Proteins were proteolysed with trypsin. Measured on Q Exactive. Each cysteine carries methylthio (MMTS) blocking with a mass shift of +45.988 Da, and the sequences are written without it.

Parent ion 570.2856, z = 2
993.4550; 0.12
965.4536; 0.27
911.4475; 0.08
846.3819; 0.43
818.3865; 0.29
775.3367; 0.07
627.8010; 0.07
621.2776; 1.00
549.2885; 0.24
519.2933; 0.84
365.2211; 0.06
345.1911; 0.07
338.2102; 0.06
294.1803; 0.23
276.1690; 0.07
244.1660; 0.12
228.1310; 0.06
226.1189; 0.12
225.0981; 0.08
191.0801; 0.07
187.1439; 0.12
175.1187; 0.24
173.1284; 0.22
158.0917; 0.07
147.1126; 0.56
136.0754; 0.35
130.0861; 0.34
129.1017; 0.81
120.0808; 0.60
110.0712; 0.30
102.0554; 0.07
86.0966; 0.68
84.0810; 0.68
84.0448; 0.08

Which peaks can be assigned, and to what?
147.1126 → y1 +K
294.1803 → y2 +F
365.2211 → y3 +A
519.2933 → y5 +PG
621.2776 → b4
846.3819 → b7 +PGA
993.4550 → b8 +F
129.1017 → y1-H2O
130.0861 → y1-NH3
276.1690 → y2-H2O
226.1189 → PGA internal
84.0810 → immonium K-NH3
120.0808 → immonium F
136.0754 → immonium Y

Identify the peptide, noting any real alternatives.
YWRDPGAFK [near certain, 99%]